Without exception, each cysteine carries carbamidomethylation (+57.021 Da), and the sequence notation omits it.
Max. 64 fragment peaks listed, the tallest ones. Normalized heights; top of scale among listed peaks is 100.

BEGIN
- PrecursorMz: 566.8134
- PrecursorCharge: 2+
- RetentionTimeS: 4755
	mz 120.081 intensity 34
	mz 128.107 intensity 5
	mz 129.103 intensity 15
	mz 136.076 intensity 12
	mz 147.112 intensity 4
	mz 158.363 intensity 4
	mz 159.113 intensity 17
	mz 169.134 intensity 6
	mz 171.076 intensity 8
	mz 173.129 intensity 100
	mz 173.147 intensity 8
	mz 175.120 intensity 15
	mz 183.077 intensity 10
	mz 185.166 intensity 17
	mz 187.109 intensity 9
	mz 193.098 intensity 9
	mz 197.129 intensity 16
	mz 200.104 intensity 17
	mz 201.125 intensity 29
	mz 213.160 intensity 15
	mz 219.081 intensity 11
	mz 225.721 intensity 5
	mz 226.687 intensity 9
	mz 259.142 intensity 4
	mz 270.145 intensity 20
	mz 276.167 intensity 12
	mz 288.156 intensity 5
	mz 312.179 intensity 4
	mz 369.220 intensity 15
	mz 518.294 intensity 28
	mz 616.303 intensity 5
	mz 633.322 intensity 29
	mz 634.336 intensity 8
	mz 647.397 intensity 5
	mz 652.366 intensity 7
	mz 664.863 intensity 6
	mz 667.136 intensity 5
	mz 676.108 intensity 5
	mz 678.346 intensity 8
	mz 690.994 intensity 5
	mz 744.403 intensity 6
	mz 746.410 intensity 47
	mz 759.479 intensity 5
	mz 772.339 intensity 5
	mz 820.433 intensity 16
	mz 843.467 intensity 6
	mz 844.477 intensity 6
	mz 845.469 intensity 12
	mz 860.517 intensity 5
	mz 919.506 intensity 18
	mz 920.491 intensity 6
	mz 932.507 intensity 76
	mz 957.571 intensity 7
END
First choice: SISVLDIETR
Reliability: secure
Modified residues: none; Formula: C48H85N13O18; Theoretical neutral mass: 1131.6136 Da; Precursor error: -1.2 ppm; Intensity explained: 57%; Backbone bonds with an ion: 7 of 9; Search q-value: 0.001; Protein: WD repeat-containing protein 36 (WDR36, Q8NI36); Location: 547-556; Observed mass: 1131.612 Da; Cleavage: one end was not made by the enzyme; Order taken from the database: S1-I2, I7-E8
Matched peaks:
- SV-CO internal, 159.113
- a_2, 173.129
- y_1, 175.120
- VL-CO internal, 185.166
- SV internal, 187.109
- b_2, 201.125
- VL internal, 213.160
- y_2-NH3, 259.142
- b_3-H2O, 270.145
- y_2, 276.167
- b_3, 288.156
- y_4, 518.294
- y_5, 633.322
- y_6, 746.410
- y_7, 845.469
- y_8, 932.507

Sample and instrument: The sample comes from Homo sapiens. Sample details: strain: HEK293T; material: nuclear extract; extract: pull-down with biotinylated G4-containing core promoter DNA; treatment: vehicle (DMSO). The protease used was trypsin. MS2 spectra: HCD, acquired on Orbitrap Exploris 480.